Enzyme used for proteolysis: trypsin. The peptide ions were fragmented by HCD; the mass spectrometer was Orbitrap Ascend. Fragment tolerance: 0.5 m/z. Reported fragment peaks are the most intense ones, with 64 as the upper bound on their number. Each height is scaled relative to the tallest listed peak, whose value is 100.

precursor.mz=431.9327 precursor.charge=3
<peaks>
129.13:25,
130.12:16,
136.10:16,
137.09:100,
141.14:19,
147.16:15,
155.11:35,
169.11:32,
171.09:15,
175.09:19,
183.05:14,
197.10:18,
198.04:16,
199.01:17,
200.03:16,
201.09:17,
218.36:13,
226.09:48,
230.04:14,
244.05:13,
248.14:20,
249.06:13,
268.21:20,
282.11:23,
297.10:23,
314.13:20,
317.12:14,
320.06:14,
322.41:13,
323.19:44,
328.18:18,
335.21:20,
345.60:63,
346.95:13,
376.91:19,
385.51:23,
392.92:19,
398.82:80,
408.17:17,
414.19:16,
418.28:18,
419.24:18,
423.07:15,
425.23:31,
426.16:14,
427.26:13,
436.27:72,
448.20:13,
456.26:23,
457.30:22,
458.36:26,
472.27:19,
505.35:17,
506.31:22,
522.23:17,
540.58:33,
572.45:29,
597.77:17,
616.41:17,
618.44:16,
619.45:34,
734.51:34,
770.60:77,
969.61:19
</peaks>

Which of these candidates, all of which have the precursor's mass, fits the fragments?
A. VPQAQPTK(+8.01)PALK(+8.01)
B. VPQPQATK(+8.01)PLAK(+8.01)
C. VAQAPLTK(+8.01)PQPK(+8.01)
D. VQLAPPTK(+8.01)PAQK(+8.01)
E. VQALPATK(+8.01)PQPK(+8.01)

A, sequence VPQAQPTK(+8.01)PALK(+8.01). How many b and y ions match? 10 for A, 8 for B, 6 for C, 5 for D and 5 for E.

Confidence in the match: very high, 99%
Fragment ions: y1 at 155.11, y2 at 268.21, y4 at 436.27, y5 at 572.45, y7 at 770.60, y9 at 969.61, y11++ at 597.77, b2 at 197.10, y1-H2O at 137.09, y4-H2O at 418.28, y4-NH3 at 419.24, b5-H2O at 506.31, a2 at 169.11, a3 at 297.10